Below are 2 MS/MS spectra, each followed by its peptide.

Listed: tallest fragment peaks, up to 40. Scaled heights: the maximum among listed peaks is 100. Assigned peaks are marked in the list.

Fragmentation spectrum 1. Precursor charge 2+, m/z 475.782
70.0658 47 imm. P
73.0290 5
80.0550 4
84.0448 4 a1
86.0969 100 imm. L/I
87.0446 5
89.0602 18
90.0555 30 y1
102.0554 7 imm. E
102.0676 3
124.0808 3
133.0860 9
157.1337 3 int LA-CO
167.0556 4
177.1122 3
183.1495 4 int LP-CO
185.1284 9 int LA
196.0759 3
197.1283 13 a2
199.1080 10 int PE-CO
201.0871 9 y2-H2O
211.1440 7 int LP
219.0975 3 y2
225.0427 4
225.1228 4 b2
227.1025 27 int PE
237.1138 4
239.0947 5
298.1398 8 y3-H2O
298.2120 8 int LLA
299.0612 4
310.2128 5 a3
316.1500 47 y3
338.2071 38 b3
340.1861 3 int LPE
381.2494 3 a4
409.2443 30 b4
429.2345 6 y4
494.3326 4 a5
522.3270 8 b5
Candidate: [Gln->pyro-Glu]-QLLAILPEA
Certainty: 0.99
Formula: C45H75N9O13; Precursor neutral mass: 949.549 Da

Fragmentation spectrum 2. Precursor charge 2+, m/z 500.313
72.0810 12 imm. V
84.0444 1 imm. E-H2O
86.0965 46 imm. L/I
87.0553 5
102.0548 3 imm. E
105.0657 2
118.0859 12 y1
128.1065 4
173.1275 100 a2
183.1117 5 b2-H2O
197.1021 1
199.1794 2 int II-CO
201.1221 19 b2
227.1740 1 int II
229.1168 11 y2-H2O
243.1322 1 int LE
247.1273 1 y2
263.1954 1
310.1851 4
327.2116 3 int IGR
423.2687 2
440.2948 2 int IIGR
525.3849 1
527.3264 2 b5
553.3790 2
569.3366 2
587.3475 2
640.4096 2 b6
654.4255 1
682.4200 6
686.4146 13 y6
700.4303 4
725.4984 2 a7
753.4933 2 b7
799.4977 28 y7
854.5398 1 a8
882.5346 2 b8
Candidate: SIIGRLLEV
Certainty: 0.95
Formula: C45H82N12O13; Precursor neutral mass: 998.611 Da

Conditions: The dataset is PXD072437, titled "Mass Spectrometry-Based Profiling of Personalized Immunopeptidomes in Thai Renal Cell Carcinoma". Source species: Homo sapiens. Tissue pulverised and lysed; HLA class I complexes immunopurified with W6/32 antibody on Protein G; peptides eluted in 10% acetic acid; offline RP-HPLC into 11 pooled fractions; nano LC-MS/MS on Q Exactive, label-free. Sample details: material: kidney tumour tissue; clinical group: renal cell carcinoma; extract: HLA class I immunopeptides (W6/32 immunoprecipitation); fraction: 10. No protease was used to prepare these peptides. Instrument for these spectra: Q Exactive HF.